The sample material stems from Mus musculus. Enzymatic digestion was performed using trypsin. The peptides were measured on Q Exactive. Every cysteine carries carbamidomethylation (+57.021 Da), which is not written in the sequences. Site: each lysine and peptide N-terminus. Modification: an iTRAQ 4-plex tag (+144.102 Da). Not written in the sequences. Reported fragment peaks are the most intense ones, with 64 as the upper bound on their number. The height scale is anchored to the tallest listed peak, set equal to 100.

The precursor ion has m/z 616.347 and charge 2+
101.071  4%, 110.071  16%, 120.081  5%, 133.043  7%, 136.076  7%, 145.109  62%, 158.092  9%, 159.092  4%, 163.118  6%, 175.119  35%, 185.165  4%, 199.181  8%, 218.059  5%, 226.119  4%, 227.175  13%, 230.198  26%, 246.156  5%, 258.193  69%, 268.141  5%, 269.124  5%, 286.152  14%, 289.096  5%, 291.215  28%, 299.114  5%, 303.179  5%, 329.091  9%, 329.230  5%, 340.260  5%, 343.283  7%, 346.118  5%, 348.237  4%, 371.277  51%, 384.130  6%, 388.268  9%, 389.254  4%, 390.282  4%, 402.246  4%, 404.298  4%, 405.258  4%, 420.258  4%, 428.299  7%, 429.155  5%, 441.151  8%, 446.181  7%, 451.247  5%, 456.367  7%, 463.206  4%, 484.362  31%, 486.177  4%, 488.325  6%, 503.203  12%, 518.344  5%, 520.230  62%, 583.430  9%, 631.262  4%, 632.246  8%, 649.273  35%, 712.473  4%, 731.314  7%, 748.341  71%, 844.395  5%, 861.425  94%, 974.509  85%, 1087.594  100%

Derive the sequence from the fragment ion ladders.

At charge 2+, a precursor m/z of 616.347 gives a neutral mass of 1230.679 Da.

y ladder as read from the C-terminus, with water plus a proton (19.018) as the base:
y1 175.119: +156.101 = R
y2 303.179: +128.060 = Q
y3 463.206: +160.027 = C(+57.02)
y4 520.230: +57.024 = G
y5 649.273: +129.043 = E
y6 748.341: +99.068 = V
y7 861.425: +113.084 = L/I
y8 974.509: +113.084 = L/I
Interval from the last y ion to the full peptide (MH+): 257.18 = L/I with the terminal +144.10

The b ions, taken from the N-terminus, build up from a proton (1.007):
b1 258.193: +257.186 = L/I with the terminal +144.10
b2 371.277: +113.084 = L/I
b3 484.362: +113.085 = L/I
b4 583.430: +99.068 = V
b5 712.473: +129.043 = E

Record: peptide LIIVEGCQR, matched; mass 1230.688 Da, calculated. These steps cannot tell L from I.

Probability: 0.90
Ions assigned: 101.071 = imm. Q, 133.043 = imm. C(cam), 145.109 = whole tag, 158.092 = y1-NH3, 175.119 = y1, 199.181 = internal II-CO, 218.059 = internal GC, 227.175 = internal II, 230.198 = a1, 258.193 = b1, 286.152 = y2-NH3, 289.096 = internal CQ, 303.179 = y2, 343.283 = a2, 346.118 = internal GCQ, 371.277 = b2, 446.181 = y3-NH3, 456.367 = a3, 463.206 = y3, 484.362 = b3, 503.203 = y4-NH3, 520.230 = y4, 583.430 = b4, 631.262 = y5-H2O, 632.246 = y5-NH3, 649.273 = y5, 712.473 = b5, 731.314 = y6-NH3, 748.341 = y6, 844.395 = y7-NH3, 861.425 = y7, 974.509 = y8